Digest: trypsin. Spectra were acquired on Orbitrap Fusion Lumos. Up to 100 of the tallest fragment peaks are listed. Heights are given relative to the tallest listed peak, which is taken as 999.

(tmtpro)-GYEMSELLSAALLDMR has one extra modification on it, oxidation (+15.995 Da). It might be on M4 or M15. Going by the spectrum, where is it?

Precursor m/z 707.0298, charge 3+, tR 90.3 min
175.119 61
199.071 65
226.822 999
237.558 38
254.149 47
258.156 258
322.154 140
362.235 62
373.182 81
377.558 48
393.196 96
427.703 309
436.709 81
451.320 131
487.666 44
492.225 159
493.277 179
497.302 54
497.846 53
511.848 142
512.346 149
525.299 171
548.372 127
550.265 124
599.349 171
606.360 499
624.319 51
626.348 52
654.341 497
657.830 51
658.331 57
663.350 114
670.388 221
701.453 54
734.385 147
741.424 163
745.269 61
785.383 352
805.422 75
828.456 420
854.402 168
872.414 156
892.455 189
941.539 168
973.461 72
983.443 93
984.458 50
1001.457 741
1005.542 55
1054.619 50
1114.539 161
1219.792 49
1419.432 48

Position of the modification: M15. Written out: (tmtpro)-GYEMSELLSAALLDM(ox)R. Localization to M15 is in line with b4+ at 785.383, y8+ at 892.455 and b6+ at 1001.457; localization to M4 is not.

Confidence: high
Annotated peaks: 1001.457: b6+; 654.341: b3+; 828.456: y8-CH4SO+; 785.383: b4+; 258.156: y2-CH4SO+; 670.388: y6-CH4SO+; 892.455: y8+; 599.349: y5-CH4SO+; 525.299: b2+; 854.402: b5-H2O+; 941.539: y9-CH4SO+; 741.424: y7-CH4SO+; 1114.539: b7+; 872.414: b5+; 734.385: y6+; 322.154: y2+; 550.265: y4+; 663.350: y5+; 983.443: b6-H2O+; 373.182: y3-CH4SO+; 805.422: y7+; 973.461: a6+; 362.235: b1+; 175.119: y1+; 1005.542: y9+; 497.302: a2+; 626.348: a3+; 1054.619: y10-CH4SO+